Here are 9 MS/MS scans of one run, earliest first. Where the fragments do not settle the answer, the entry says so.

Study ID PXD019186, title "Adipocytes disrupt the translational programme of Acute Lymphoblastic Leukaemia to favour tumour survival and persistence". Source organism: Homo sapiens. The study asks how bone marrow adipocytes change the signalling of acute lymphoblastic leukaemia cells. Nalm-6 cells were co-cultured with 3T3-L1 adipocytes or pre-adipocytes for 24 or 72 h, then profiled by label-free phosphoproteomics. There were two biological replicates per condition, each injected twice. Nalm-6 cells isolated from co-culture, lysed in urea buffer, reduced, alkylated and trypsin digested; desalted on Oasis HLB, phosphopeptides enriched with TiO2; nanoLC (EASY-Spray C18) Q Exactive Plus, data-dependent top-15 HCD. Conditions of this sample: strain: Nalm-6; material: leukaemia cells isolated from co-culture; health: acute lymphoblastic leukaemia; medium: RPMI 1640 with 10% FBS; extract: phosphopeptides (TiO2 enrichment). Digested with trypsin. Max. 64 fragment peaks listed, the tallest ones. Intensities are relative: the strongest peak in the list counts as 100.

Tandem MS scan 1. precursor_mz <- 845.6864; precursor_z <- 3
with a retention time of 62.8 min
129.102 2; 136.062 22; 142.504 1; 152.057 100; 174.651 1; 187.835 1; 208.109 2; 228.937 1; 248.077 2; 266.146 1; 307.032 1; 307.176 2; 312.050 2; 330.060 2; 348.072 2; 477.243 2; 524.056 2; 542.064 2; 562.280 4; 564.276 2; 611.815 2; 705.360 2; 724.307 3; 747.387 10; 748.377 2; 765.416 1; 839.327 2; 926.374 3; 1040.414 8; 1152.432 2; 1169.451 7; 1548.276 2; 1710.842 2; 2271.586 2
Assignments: 477.243 [y4]; 564.276 [y5]; 724.307 [y6]; 839.327 [y7]; 926.374 [y8]; 1040.414 [y9]; 1169.451 [y10]; 705.360 [b6]; 1152.432 [y10-NH3]
Possible sequences: {"KLDFNSPGGSS[+79.9663]PVENSDC[+57.0215]STNSR": "70%", "KLDFNSPGGS[+79.9663]SPVENSDC[+57.0215]STNSR": "20%"}
The site of the modification is ambiguous.

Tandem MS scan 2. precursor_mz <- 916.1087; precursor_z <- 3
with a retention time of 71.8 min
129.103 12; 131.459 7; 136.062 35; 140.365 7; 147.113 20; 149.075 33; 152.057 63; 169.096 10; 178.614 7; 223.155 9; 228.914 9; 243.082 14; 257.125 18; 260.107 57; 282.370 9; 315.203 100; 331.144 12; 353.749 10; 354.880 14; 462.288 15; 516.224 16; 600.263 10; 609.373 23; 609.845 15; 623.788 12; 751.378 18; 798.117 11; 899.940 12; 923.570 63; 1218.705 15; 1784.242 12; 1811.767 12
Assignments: 147.113 [y1]; 315.203 [y3]; 923.570 [y9]; 462.288 [y9++]; 260.107 [b2]; 331.144 [b3]; 516.224 [b5]; 129.103 [y1-H2O]; 609.845 [y12-H3PO4++]; 243.082 [b2-NH3]; 169.096 [internal PA]; 257.125 [internal QAG]; 609.373 [internal PGKVNI]
Possible sequences: {"MQAGQISVQSSEPSS[+79.9663]PEPGKVNIPAK": "85%"}

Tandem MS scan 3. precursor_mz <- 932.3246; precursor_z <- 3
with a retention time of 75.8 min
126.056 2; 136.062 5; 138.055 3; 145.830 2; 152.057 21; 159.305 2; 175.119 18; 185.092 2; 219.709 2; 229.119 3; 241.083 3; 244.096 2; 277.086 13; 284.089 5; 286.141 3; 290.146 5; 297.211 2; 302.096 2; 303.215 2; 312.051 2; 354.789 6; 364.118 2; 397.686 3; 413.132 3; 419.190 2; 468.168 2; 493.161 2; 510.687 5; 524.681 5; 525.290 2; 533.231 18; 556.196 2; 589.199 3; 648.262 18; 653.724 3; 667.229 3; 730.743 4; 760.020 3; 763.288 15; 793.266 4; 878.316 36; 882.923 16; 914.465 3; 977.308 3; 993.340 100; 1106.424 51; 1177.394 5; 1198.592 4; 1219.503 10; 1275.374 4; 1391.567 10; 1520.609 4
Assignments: 175.119 [y1]; 290.146 [y2]; 419.190 [y3]; 533.231 [y4]; 648.262 [y5]; 763.288 [y6]; 878.316 [y7]; 993.340 [y8]; 1106.424 [y9]; 1219.503 [y10]; 1391.567 [y12]; 1520.609 [y13]; 277.086 [b2]; 364.118 [b3]; 493.161 [b4]; 793.266 [b8]; 1275.374 [b12]; 589.199 [b6-H2O]; 977.308 [b10-H3PO4]; 1177.394 [b12-H3PO4]; 229.119 [internal DL]; 244.096 [internal NE]; 286.141 [internal GDL]; 302.096 [internal ADD]
Possible sequences: {"M[+15.9949]ESEGGADDS[+79.9663]AEEGDLLDDDDNEDR": "99%"}

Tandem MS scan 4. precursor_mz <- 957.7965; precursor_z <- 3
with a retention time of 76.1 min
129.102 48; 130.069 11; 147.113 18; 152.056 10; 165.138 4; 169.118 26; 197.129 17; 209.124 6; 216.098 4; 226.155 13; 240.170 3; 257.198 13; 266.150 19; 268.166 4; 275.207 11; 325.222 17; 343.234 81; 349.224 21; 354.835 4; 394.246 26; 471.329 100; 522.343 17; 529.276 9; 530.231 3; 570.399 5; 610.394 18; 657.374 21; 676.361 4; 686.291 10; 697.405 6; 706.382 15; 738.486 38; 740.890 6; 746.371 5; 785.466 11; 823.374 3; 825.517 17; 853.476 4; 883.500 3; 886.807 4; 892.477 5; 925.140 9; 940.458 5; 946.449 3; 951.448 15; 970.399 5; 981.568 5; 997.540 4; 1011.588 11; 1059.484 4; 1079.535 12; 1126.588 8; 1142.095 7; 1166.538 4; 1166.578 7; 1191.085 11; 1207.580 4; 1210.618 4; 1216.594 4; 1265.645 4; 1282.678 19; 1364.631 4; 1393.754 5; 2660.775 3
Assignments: 147.113 [y1]; 275.207 [y2]; 471.329 [y4]; 570.399 [y5]; 738.486 [y7]; 825.517 [y8]; 1011.588 [y9]; 226.155 [b2]; 394.246 [b4]; 1079.535 [b10]; 129.102 [y1-H2O]; 257.198 [y2-H2O]; 657.374 [b7-H3PO4]; 1364.631 [b13-NH3]; 925.140 [precursor-H3PO4+++]; 266.150 [internal PPA]; 268.166 [internal PAV]; 325.222 [internal PVK]; 686.291 [internal PPS[+79.9663]PVQ]
Possible sequences: {"KPPAPPS[+79.9663]PVQSQSPS[+79.9663]TNWSPAVPVKK": "55%", "KPPAPPS[+79.9663]PVQSQSPST[+79.9663]NWSPAVPVKK": "35%", "KPPAPPS[+79.9663]PVQSQS[+79.9663]PSTNWSPAVPVKK": "5%"}
The site of the modification is ambiguous.

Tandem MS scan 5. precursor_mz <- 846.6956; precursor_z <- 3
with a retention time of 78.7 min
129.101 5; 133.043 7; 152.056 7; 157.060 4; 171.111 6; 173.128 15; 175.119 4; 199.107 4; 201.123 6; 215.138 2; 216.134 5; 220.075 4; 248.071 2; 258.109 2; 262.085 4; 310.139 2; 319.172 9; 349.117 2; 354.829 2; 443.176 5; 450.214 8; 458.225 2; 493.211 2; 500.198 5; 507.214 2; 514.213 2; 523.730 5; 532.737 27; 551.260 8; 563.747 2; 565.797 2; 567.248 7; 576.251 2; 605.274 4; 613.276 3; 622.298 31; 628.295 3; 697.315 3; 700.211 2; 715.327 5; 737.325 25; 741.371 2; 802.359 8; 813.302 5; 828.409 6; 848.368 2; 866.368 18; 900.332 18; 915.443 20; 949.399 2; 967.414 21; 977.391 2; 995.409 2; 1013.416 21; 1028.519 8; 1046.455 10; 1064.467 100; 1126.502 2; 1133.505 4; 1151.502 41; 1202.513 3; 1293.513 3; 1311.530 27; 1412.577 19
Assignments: 175.119 [y1]; 319.172 [y3]; 450.214 [y4]; 551.260 [y5]; 622.298 [y6]; 737.325 [y7]; 866.368 [y8]; 967.414 [y9]; 1064.467 [y10]; 532.737 [y10++]; 1151.502 [y11]; 576.251 [y11++]; 1311.530 [y12]; 1412.577 [y13]; 201.123 [b2]; 900.332 [b8]; 1013.416 [b9]; 507.214 [b9++]; 1126.502 [b10]; 605.274 [y6-NH3]; 949.399 [y9-H2O]; 1046.455 [y10-H2O]; 523.730 [y10-H2O++]; 567.248 [y11-H2O++]; 1293.513 [y12-H2O]; 802.359 [b8-H3PO4]; 915.443 [b9-H3PO4]; 995.409 [b9-H2O]; 458.225 [b9-H3PO4++]; 1028.519 [b10-H3PO4]; 173.128 [a2]; 171.111 [internal PT-CO]; 199.107 [internal PT]; 215.138 [internal LT]; 216.134 [internal SK]; 220.075 [internal C[+57.0215]S-CO]; 248.071 [internal C[+57.0215]S]; 262.085 [internal TC[+57.0215]]; 349.117 [internal TC[+57.0215]S]; 443.176 [internal PTED]; 514.213 [internal PTEDA]; 133.043 [Imm-C(cam)]
Possible sequences: {"SLSKS[+79.9663]DSDLLTC[+57.0215]SPTEDATMGSR": "45%", "SLS[+79.9663]KSDSDLLTC[+57.0215]SPTEDATMGSR": "30%", "SLSKSDS[+79.9663]DLLTC[+57.0215]SPTEDATMGSR": "20%"}
The site of the modification is ambiguous.

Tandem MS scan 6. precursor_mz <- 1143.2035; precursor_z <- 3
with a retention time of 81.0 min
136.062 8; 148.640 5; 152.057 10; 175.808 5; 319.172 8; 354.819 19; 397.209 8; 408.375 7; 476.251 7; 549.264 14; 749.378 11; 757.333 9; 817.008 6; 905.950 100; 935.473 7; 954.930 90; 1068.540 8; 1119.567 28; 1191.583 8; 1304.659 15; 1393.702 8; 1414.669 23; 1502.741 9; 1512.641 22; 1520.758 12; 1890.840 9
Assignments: 319.172 [y3]; 549.264 [y5]; 749.378 [y7]; 935.473 [y9]; 1119.567 [y11]; 1512.641 [y14]; 954.930 [y18++]; 476.251 [b4]; 1191.583 [b12]; 1304.659 [b13]; 1414.669 [y14-H3PO4]; 1890.840 [y18-H2O]; 905.950 [y18-H3PO4++]; 397.209 [internal TPPT]
Possible sequences: {"KAEFPSSGSNSVLNTPPTTPES[+79.9663]PSSVTVTEGSR": "90%"}

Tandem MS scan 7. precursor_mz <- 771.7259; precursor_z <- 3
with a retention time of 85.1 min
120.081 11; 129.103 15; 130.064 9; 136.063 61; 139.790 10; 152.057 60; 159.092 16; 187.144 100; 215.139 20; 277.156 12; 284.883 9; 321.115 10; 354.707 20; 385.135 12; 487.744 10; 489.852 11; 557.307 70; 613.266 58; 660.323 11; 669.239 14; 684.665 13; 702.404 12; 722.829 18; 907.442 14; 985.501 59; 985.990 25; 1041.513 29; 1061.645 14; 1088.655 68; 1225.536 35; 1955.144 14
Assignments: 557.307 [y5]; 1225.536 [y10]; 613.266 [y10++]; 985.501 [y17++]; 215.139 [b2]; 1088.655 [b10]; 1041.513 [y18-NH3++]; 187.144 [a2]
Possible sequences: {"TLEPVRPPVVPNDY[+79.9663]VPSPTR": "60%"}

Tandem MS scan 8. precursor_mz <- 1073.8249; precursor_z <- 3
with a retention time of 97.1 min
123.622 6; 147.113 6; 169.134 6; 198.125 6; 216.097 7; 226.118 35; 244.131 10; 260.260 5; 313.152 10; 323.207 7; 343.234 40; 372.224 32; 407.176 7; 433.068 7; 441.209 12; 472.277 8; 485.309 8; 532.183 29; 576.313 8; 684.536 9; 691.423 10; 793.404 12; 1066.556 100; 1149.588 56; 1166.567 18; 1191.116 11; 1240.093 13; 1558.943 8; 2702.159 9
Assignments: 147.113 [y1]; 343.234 [y3]; 472.277 [y4]; 793.404 [y7]; 1166.567 [y11]; 1066.556 [y20++]; 244.131 [b3]; 1149.588 [y22-H3PO4++]; 1240.093 [y23-H3PO4++]; 226.118 [b3-H2O]; 313.152 [b4-H2O]; 441.209 [b5-H2O]; 216.097 [internal SQ]; 323.207 [internal PPK]
Possible sequences: {"GSVSQPST[+79.9663]PS[+79.9663]PPKPTGIFQTSANSSFEPVK": "85%"}

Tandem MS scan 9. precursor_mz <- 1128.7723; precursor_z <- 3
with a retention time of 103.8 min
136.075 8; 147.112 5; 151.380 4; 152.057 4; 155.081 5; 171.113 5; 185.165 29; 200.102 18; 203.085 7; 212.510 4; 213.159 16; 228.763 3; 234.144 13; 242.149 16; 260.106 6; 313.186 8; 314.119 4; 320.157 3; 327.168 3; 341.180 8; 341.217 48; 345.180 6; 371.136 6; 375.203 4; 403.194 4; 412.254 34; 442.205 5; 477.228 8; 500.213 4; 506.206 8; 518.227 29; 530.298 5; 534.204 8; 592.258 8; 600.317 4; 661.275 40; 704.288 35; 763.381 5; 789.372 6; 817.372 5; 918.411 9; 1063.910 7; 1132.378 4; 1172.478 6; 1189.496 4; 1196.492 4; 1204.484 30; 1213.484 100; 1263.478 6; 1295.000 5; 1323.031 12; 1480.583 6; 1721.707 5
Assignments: 147.112 [y1]; 234.144 [y2]; 477.228 [y4]; 592.258 [y5]; 213.159 [b2]; 341.217 [b3]; 412.254 [b4]; 600.317 [b6]; 763.381 [b7]; 345.180 [y3-H2O]; 661.275 [y6-H3PO4]; 789.372 [y7-H3PO4]; 918.411 [y8-H3PO4]; 185.165 [a2]; 260.106 [internal AMG]; 313.186 [internal LQA]; 403.194 [internal PTGF]; 518.227 [internal PTGFD]; 534.204 [internal IEC[+57.0215]M]; 136.075 [Imm-Y]
Possible sequences: {"VLQAMGYPTGFDADIEC[+57.0215]MS[+79.9663]SDEKS[+79.9663]DNESK": "40%", "VLQAMGYPTGFDADIEC[+57.0215]MSS[+79.9663]DEKS[+79.9663]DNESK": "30%", "VLQAMGYPT[+79.9663]GFDADIEC[+57.0215]MSSDEKS[+79.9663]DNESK": "15%"}
The site of the modification is ambiguous.